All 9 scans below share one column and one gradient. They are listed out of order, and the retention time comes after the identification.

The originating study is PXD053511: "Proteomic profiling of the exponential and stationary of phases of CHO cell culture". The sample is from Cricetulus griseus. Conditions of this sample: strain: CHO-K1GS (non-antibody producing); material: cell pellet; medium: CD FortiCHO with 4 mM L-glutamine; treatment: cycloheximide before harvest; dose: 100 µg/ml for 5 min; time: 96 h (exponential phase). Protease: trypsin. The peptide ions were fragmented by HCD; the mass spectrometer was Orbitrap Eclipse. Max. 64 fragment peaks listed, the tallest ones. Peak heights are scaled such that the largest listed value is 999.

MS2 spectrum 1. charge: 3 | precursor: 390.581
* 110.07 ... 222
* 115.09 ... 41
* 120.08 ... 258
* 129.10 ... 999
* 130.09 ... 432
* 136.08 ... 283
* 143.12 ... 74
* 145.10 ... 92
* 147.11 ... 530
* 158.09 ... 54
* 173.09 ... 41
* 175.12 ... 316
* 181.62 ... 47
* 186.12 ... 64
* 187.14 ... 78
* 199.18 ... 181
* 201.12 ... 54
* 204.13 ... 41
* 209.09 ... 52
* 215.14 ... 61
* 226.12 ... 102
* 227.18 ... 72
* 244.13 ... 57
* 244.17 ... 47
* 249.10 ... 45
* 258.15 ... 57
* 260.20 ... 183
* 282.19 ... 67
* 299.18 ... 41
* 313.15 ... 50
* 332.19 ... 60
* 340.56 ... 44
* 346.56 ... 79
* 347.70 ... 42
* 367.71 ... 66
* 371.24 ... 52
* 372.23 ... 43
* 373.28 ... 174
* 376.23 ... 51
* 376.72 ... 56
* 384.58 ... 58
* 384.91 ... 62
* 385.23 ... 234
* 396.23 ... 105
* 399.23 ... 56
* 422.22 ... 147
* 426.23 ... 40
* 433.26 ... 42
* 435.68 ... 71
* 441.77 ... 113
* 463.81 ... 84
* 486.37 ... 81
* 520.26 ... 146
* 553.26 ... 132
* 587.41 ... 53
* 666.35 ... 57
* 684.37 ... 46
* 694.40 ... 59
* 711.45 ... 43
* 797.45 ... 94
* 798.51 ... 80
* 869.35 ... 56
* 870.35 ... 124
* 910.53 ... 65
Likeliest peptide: DKKPNTLLLK [confident]
Fragment matches:
129.10: y1-H2O+
147.11: y1+
130.09: y1-NH3+
260.20: y2+
373.28: y3+
226.12: b2-H2O+
797.45: b7+
463.81: y8++
486.37: y4+
798.51: y7+
187.14: y3++
910.53: b8+
384.91: p-NH3+++
384.58: p-H2O+++
666.35: b6-H2O+
244.13: b2+
399.23: b7++
587.41: y5+
313.15: internal PNT
684.37: b6+
372.23: b3+
426.23: internal PNTL
Eluted at 25.4 min

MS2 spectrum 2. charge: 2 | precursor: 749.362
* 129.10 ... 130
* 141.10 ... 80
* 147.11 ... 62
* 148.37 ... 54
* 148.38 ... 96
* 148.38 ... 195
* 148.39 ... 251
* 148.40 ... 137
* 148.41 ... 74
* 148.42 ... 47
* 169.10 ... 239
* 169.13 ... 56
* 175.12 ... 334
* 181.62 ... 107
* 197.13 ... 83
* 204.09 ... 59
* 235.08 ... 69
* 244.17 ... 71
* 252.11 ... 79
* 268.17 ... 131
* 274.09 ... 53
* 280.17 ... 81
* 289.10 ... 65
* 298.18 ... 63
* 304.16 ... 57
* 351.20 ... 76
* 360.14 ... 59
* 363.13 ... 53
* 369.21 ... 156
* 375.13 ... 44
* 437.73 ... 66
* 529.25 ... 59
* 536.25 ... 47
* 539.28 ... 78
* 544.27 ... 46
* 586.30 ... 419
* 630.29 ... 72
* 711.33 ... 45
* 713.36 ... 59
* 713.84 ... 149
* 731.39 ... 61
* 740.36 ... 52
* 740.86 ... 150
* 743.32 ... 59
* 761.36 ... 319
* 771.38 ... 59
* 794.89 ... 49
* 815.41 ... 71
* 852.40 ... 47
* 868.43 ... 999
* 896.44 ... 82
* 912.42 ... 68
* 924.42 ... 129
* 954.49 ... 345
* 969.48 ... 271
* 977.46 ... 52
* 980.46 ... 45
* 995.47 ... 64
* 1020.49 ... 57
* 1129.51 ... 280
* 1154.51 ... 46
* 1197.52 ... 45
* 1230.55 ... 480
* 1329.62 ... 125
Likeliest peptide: APVTC(+57.02)TPGQPGQER [confident]
Fragment matches:
868.43: y8+
1230.55: y11+
586.30: y5+
175.12: y1+
1129.51: y10+
969.48: y9+
169.10: b2+
369.21: b4+
713.84: y13++
268.17: b3+
1329.62: y12+
197.13: internal PV
280.17: internal PVT-H2O
141.10: a2+
351.20: b4-H2O+
630.29: b6+
912.42: b9+
298.18: internal PVT
529.25: b5+
771.38: y7+
304.16: y2+
169.13: internal PV-CO
363.13: internal TC(+57.02)T
740.36: p-H2O++
Eluted at 24.8 min

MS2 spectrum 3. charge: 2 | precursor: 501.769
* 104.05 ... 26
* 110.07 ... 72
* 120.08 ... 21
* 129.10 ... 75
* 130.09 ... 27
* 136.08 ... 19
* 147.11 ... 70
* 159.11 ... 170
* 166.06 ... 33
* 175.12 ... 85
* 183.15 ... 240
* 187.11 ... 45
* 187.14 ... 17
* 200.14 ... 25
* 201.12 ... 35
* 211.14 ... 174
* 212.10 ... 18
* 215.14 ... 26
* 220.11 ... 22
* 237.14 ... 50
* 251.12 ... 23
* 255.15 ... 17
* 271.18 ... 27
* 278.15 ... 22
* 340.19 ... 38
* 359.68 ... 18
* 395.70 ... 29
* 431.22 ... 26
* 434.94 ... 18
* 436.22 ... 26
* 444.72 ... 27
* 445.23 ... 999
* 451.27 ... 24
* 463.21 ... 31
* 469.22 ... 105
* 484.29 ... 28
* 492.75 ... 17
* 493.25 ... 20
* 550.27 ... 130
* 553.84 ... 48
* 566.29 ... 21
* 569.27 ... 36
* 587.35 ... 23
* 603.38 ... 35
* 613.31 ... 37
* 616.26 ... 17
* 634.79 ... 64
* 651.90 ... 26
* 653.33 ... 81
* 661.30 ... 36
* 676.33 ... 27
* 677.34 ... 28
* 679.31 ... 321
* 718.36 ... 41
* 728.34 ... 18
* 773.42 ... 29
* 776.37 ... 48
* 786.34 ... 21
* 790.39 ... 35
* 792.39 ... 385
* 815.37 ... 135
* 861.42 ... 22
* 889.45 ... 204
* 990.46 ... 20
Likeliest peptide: LPLEGNTMK [confident]
Fragment matches:
445.23: y8++
792.39: y7+
679.31: y6+
183.15: a2+
889.45: y8+
211.14: b2+
550.27: y5+
129.10: y1-H2O+
147.11: y1+
340.19: internal PLE
661.30: y6-H2O+
130.09: y1-NH3+
436.22: y8-H2O++
104.05: immonium M
278.15: y2+
Eluted at 37.7 min

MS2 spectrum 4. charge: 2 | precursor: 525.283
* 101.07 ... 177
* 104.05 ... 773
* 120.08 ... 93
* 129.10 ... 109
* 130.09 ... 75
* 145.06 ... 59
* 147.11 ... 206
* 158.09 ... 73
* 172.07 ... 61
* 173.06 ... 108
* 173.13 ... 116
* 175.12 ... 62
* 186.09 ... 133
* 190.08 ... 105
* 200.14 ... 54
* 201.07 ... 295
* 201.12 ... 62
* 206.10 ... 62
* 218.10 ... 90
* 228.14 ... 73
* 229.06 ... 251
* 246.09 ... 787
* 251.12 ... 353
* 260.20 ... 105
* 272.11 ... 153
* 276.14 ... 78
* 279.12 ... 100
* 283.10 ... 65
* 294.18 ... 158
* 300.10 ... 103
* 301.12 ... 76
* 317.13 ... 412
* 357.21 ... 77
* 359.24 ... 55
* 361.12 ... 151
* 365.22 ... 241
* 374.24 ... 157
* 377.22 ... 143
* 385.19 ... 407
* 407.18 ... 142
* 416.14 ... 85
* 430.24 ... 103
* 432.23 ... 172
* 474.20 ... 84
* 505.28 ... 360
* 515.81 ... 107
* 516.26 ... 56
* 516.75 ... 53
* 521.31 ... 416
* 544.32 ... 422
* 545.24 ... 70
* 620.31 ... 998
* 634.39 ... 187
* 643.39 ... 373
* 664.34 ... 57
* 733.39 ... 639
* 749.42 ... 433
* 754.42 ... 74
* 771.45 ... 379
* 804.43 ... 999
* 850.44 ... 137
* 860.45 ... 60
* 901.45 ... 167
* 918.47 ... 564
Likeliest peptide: MFQVGQALR [confident]
Fragment matches:
104.05: immonium M
544.32: y5+
771.45: y7+
643.39: y6+
251.12: a2+
101.07: immonium Q
407.18: b3+
279.12: b2+
120.08: immonium F
754.42: y7-NH3+
158.09: y1-NH3+
175.12: y1+
359.24: y3+
Another precursor seems to contribute: MNALDMNLK/2 at m/z 525.26, with y1+ 147.11, b2+ 246.09, y2+ 260.20, b3+ 317.13, y3+ 374.24, y4+ 505.28, b5+ 545.24, y5+ 620.31, y6+ 733.39, y7+ 804.43, y8+ 918.47
Eluted at 54.9 min

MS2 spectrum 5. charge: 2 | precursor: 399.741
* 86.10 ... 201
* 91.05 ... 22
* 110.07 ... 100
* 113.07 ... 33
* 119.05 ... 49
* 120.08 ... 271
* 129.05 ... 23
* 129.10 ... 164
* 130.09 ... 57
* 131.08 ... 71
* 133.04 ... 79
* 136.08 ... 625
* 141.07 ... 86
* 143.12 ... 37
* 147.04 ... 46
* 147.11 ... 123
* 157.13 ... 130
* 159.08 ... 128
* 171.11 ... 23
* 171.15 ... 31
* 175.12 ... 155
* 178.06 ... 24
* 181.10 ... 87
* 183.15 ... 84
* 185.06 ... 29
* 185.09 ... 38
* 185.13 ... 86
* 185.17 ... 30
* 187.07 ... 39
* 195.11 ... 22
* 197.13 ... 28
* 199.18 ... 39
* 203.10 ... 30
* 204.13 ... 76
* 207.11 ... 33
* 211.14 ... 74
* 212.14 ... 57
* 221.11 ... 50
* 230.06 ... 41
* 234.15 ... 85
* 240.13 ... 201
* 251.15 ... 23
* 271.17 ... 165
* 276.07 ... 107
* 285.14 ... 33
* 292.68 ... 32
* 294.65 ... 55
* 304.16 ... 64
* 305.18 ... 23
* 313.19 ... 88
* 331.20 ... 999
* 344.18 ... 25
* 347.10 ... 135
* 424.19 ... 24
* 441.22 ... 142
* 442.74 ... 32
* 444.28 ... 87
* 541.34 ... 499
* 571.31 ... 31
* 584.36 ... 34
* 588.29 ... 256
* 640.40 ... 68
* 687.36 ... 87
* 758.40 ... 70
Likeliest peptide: GTVPLPSK [confident]
Fragment matches:
331.20: y3+
541.34: y5+
86.10: immonium L/I
240.13: b3-H2O+
271.17: y5++
129.10: y1-H2O+
159.08: b2+
147.11: y1+
313.19: y3-H2O+
444.28: y4+
141.07: b2-H2O+
234.15: y2+
183.15: internal PL-CO
211.14: internal PL
131.08: a2+
640.40: y6+
130.09: y1-NH3+
185.09: internal PS
197.13: internal VP
Another precursor seems to contribute: YC(+57.02)DAVFHER/3 at m/z 399.51, with y1+ 175.12, y2+ 304.16, y3+ 441.22, y4+ 588.29, y5+ 687.36, y6+ 758.40
Eluted at 30.1 min

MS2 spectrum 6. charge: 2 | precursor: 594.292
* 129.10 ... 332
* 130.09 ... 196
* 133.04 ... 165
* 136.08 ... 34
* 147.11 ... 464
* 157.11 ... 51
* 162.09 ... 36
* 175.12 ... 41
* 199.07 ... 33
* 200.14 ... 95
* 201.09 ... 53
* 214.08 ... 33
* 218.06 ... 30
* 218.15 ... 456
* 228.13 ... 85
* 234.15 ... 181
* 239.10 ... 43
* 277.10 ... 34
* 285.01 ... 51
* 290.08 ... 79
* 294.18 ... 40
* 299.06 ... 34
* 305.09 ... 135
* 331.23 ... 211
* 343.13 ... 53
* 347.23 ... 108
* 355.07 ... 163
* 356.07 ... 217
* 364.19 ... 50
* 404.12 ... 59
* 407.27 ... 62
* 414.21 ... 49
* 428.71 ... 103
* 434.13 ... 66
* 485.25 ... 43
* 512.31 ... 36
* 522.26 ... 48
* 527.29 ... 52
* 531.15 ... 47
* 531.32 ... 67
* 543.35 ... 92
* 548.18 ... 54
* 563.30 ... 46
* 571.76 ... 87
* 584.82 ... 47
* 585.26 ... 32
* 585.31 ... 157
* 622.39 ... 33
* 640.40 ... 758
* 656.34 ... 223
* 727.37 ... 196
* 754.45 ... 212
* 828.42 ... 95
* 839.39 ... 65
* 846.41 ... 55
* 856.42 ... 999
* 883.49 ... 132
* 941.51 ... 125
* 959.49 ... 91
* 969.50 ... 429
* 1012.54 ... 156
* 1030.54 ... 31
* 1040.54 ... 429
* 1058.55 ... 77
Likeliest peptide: SGC(+57.02)ENPPVISK [confident]
Fragment matches:
640.40: y6+
147.11: y1+
129.10: y1-H2O+
754.45: y7+
130.09: y1-NH3+
234.15: y2+
133.04: immonium C(cam)
305.09: b3+
883.49: y8+
347.23: y3+
543.35: y5+
434.13: b4+
407.27: internal PPVI
404.12: internal C(+57.02)EN
548.18: b5+
522.26: y9++
531.15: b5-NH3+
294.18: internal PPV
277.10: a3+
622.39: y6-H2O+
Another precursor seems to contribute: RQELEAELAK/2 at m/z 593.83, with y2+ 218.15, y3+ 331.23, b3+ 414.21, b4+ 527.29, y5+ 531.32, b5+ 656.34, b6+ 727.37, b7+ 856.42, b8+ 969.50, y9+ 1030.54, b9+ 1040.54
Eluted at 27.8 min

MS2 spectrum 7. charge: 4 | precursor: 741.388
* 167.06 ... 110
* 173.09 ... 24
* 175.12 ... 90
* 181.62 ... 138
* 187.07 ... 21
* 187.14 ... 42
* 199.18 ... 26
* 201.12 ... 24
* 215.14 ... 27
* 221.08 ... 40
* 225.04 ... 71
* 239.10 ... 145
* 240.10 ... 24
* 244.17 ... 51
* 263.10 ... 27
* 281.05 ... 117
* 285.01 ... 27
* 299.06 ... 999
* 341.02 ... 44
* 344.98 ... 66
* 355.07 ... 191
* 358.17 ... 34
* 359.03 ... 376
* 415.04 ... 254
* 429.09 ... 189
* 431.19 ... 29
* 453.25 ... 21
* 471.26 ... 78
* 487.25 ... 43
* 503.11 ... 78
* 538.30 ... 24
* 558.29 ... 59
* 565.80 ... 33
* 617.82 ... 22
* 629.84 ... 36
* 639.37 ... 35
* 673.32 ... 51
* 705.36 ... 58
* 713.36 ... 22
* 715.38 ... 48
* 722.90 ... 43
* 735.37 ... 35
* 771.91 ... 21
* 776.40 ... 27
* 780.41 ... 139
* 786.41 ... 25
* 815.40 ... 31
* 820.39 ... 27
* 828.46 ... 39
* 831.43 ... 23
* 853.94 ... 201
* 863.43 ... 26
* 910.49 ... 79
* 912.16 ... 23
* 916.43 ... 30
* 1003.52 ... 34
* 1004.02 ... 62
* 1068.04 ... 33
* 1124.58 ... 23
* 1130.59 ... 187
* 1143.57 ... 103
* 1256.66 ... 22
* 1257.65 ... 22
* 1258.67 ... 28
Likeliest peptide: TAGQLPFLEGEIFDSVKPGLSAFADQPK [confident]
Fragment matches:
853.94: y16++
1130.59: y11+
780.41: y15++
1143.57: b11+
910.49: y17++
471.26: b5+
1004.02: y19++ M+1
558.29: y5+
705.36: y6+
673.32: internal PFLEGE
244.17: y2+
715.38: b7+
722.90: y14++
487.25: y4+
828.46: b8+
629.84: y12++
358.17: b4+
1003.52: y19++
1068.04: y20++
565.80: y11++
1258.67: y12+
776.40: y7+
863.43: y8+
173.09: b2+
831.43: y23+++
1124.58: y21++
1257.65: b12+ M+1
1256.66: b12+
Eluted at 108.5 min

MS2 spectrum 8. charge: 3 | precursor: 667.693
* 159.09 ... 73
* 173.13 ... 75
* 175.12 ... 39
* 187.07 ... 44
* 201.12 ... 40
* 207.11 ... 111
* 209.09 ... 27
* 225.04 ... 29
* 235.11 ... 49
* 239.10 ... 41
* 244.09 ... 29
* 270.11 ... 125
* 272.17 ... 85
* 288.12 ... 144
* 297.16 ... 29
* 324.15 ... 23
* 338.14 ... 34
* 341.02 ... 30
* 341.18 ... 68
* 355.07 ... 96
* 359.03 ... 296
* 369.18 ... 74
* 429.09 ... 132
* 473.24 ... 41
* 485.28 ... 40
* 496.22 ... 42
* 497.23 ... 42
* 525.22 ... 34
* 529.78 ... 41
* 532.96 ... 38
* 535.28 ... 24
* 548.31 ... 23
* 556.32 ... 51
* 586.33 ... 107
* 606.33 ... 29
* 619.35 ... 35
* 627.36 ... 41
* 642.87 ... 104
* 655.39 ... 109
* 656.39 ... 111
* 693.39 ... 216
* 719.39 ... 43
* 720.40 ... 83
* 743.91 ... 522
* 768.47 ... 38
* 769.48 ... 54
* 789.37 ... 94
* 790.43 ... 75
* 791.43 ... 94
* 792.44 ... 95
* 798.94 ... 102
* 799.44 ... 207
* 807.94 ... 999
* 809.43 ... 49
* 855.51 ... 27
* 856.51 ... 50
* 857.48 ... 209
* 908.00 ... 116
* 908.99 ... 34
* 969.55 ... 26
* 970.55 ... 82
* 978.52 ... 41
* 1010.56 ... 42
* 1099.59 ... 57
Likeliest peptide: ADTVQTTILLRPPYC(+57.02)PR [confident]
Fragment matches:
807.94: y13++
743.91: y12++
693.39: y11++
857.48: y14++
799.44: y13-NH3++
288.12: b3+
270.11: b3-H2O+
908.00: y15++
586.33: y9++
642.87: y10++
798.94: y13-H2O++
789.37: y6+
272.17: y2+
173.13: internal TV-CO
369.18: b4-H2O+
187.07: b2+
473.24: y7++
529.78: y8++
201.12: internal TV
175.12: y1+
Another precursor seems to contribute: SFENSLGINVPR/2 at m/z 666.85, with b2+ 235.11, y4+ 485.28, y6+ 655.39, y7+ 768.47, y8+ 855.51, y9+ 969.55
Eluted at 66.9 min

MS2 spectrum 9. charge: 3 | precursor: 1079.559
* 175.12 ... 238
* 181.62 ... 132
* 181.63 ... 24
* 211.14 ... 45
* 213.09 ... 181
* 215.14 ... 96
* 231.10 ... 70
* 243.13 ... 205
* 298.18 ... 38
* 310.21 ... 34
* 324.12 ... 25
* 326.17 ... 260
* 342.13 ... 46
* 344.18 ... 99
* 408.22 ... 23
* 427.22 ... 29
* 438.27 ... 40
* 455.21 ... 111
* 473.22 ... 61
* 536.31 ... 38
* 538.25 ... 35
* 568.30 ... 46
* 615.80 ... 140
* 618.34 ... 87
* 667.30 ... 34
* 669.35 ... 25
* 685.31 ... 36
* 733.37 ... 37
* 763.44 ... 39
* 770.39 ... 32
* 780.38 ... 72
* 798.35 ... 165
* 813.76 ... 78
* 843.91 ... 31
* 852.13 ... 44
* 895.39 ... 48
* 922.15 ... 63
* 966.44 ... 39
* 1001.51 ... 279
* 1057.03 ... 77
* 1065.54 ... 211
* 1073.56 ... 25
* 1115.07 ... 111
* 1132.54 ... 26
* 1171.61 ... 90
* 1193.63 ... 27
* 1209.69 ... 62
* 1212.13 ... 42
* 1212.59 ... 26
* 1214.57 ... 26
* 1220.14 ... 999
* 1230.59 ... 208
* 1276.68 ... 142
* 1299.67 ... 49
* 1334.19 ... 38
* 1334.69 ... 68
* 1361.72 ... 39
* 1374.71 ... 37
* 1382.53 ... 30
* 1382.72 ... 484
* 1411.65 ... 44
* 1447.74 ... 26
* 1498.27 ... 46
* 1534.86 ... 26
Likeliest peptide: LETEPDLPLVQPVFITVDPERDDVAAMAR [confident]
Fragment matches:
1220.14: y22++
1382.72: y25++
1001.51: y18++
326.17: b3-H2O+
175.12: y1+
1065.54: y19++
1230.59: y11+
243.13: b2+
213.09: internal PD
1276.68: y23++
615.80: y11++
455.21: b4-H2O+
1115.07: y20++
344.18: b3+
215.14: a2+
1171.61: y21++
618.34: y6+
1057.03: y19-NH3++
780.38: b7-H2O+
231.10: internal ET
1334.69: y24++ M+1
473.22: b4+
342.13: internal EPD
211.14: internal LP
438.27: internal PLVQ
1334.19: y24++
536.31: internal PDLPL
733.37: y7+
685.31: b6+
310.21: internal PLV
667.30: b6-H2O+
1073.56: p-H2O+++
324.12: internal EPD-H2O
Eluted at 107.6 min